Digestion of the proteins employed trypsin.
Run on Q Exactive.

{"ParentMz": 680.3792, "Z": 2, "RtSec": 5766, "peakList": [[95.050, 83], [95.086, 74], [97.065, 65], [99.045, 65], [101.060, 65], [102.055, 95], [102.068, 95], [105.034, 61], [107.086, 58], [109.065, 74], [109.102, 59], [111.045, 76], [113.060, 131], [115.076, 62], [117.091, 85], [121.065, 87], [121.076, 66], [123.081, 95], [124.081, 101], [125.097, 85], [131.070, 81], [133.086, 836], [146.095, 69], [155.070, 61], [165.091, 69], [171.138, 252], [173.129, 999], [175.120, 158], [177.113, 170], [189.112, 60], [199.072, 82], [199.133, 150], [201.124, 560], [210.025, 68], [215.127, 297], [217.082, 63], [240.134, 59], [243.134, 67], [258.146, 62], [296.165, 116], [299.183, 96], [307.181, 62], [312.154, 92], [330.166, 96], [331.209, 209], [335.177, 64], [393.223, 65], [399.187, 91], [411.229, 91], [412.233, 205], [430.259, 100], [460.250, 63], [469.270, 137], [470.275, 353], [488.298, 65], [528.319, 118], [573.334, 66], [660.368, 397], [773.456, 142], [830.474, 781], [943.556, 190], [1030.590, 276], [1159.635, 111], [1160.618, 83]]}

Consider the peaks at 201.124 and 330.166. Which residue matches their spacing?
Gap: 129.042 | Match: glutamate (E) | Residue mass: 129.043

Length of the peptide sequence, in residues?
Peptide length = 13 residues.

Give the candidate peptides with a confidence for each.
SLESLGISLEGVR
Certainty: 0.99

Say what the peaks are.
102.055 is immonium E, 173.129 is a2, 175.120 is y1, 199.072 is ES-H2O internal, 201.124 is b2, 217.082 is ES internal, 240.134 is SLG-H2O internal, 243.134 is LE internal, 258.146 is SLG internal, 312.154 is b3-H2O, 330.166 is b3, 331.209 is y3, 399.187 is b4-H2O, 460.250 is y4, 573.334 is y5, 660.368 is y6, 773.456 is y7, 830.474 is y8, 943.556 is y9, 1030.590 is y10, 1159.635 is y11